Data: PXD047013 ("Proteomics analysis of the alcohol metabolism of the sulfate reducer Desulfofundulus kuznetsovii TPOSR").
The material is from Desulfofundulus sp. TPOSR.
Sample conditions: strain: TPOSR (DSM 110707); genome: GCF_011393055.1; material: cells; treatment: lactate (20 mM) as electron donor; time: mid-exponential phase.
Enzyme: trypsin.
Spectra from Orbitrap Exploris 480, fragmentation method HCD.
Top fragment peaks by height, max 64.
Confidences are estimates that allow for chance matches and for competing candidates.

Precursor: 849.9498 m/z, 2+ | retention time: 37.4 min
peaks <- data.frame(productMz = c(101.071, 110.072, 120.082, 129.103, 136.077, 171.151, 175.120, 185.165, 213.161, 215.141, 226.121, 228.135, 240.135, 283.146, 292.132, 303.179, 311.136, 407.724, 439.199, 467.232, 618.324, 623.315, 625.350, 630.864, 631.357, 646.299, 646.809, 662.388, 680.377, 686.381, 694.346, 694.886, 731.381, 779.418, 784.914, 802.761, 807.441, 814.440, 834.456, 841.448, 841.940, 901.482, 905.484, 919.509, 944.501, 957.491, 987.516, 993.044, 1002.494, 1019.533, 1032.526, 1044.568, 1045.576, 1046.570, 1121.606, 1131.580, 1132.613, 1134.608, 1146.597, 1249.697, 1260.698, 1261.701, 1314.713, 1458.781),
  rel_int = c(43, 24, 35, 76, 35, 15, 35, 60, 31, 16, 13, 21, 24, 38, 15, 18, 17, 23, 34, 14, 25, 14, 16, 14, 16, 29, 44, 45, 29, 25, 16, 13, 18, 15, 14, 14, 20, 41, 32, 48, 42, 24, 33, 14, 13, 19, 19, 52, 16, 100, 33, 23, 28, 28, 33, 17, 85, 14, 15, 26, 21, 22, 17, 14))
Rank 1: FYQKINAGDFIVAGR
Certainty: highly likely
Mods: none
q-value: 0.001
Termini: one end was not made by the enzyme
Labelled peaks:
ion	m/z
y(1)	175.120
y(3)	303.179
y(6)	662.388
y(8)	834.456
y(9)	905.484
y(10)	1019.533
y(11)	1132.613
y(12)	1260.698
y(12)^2	630.864
y(13)^2	694.886
b(2)	311.136
b(3)	439.199
b(5)	680.377
y(10)-NH3	1002.494
y(13)-NH3^2	686.381
a(2)	283.146
parent-NH3^2	841.448
int. VAG	228.135
imm Q	101.071
imm F	120.082
imm Y	136.077
y(12)+i	1261.701